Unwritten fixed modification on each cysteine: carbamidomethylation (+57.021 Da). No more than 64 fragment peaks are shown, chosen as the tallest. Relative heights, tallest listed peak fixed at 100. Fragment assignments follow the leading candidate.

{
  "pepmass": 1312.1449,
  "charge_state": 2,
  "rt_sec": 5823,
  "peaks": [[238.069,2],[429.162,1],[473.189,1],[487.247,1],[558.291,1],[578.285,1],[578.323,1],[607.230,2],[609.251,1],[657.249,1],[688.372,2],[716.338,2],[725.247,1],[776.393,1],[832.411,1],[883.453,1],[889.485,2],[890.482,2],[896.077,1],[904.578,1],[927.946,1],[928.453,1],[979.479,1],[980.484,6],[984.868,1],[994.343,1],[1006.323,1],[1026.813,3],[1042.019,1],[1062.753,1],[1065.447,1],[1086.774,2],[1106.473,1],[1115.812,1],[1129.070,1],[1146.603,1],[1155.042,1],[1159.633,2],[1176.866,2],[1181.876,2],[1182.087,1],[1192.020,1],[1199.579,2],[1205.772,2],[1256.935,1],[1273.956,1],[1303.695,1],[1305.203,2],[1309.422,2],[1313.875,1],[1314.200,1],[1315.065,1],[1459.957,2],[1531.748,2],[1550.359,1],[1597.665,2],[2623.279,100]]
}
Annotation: 832.411 (y7); 979.479 (y8); 688.372 (b6); 487.247 (y4-NH3); 558.291 (y5-NH3); 2623.279 (precursor)
Match: NLPYSITQEELQEVFEQATDIR
ID confidence: 60%
Observed mass: 2622.275 Da

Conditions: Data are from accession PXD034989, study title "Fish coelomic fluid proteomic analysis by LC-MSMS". Digestion protease: trypsin. The instrument in this experiment was timsTOF Pro.